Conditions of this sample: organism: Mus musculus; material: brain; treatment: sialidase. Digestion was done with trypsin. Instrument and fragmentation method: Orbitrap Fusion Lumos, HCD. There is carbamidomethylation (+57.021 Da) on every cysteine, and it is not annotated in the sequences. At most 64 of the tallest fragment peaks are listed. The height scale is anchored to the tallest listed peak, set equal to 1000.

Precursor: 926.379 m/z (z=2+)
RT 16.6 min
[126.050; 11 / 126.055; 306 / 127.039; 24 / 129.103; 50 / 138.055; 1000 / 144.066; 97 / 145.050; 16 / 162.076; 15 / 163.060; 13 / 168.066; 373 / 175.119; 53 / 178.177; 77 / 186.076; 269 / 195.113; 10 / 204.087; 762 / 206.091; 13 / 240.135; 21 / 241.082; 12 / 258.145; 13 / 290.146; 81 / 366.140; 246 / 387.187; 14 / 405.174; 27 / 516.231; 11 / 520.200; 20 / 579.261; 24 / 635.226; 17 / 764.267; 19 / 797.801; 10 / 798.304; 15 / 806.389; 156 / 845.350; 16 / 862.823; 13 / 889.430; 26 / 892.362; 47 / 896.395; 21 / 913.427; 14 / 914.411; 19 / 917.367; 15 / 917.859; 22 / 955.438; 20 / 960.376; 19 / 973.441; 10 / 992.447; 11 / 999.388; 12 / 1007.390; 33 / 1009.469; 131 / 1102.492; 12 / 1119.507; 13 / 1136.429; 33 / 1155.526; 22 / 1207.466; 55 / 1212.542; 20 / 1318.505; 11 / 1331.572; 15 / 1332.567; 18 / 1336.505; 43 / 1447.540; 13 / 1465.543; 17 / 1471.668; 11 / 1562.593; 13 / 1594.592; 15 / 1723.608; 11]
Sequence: KEEEEAEDKEDDDDR 0.90
Elemental formula: C71H110N20O38
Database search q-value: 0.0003
Protein: Calreticulin (Calr, P14211)
Species: Mus musculus
Neutral mass: 1850.743 Da
Residues the ladder does not order: K1-E2
Peak labels:
[126.050; 11 [unassigned] / 126.055; 306 [unassigned] / 127.039; 24 [unassigned] / 129.103; 50 [unassigned] / 138.055; 1000 [unassigned] / 144.066; 97 [unassigned] / 145.050; 16 [unassigned] / 162.076; 15 [unassigned] / 163.060; 13 [unassigned] / 168.066; 373 [unassigned] / 175.119; 53 [y1] / 178.177; 77 [unassigned] / 186.076; 269 [unassigned] / 195.113; 10 [unassigned] / 204.087; 762 [unassigned] / 206.091; 13 [unassigned] / 240.135; 21 [b2-18] / 241.082; 12 [unassigned] / 258.145; 13 [b2] / 290.146; 81 [y2] / 366.140; 246 [unassigned] / 387.187; 14 [b3] / 405.174; 27 [y3] / 516.231; 11 [b4] / 520.200; 20 [y4] / 579.261; 24 [unassigned] / 635.226; 17 [y5] / 764.267; 19 [y6] / 797.801; 10 [y13(2+)] / 798.304; 15 [y13(2+)+i] / 806.389; 156 [unassigned] / 845.350; 16 [b7] / 862.823; 13 [unassigned] / 889.430; 26 [unassigned] / 892.362; 47 [y7] / 896.395; 21 [unassigned] / 913.427; 14 [unassigned] / 914.411; 19 [unassigned] / 917.367; 15 [prec-18(2+)] / 917.859; 22 [prec-17(2+)] / 955.438; 20 [unassigned] / 960.376; 19 [b8] / 973.441; 10 [unassigned] / 992.447; 11 [unassigned] / 999.388; 12 [unassigned] / 1007.390; 33 [y8] / 1009.469; 131 [unassigned] / 1102.492; 12 [unassigned] / 1119.507; 13 [unassigned] / 1136.429; 33 [y9] / 1155.526; 22 [unassigned] / 1207.466; 55 [y10] / 1212.542; 20 [unassigned] / 1318.505; 11 [y11-18] / 1331.572; 15 [unassigned] / 1332.567; 18 [unassigned] / 1336.505; 43 [y11] / 1447.540; 13 [y12-18] / 1465.543; 17 [y12] / 1471.668; 11 [unassigned] / 1562.593; 13 [b13] / 1594.592; 15 [y13] / 1723.608; 11 [unassigned]]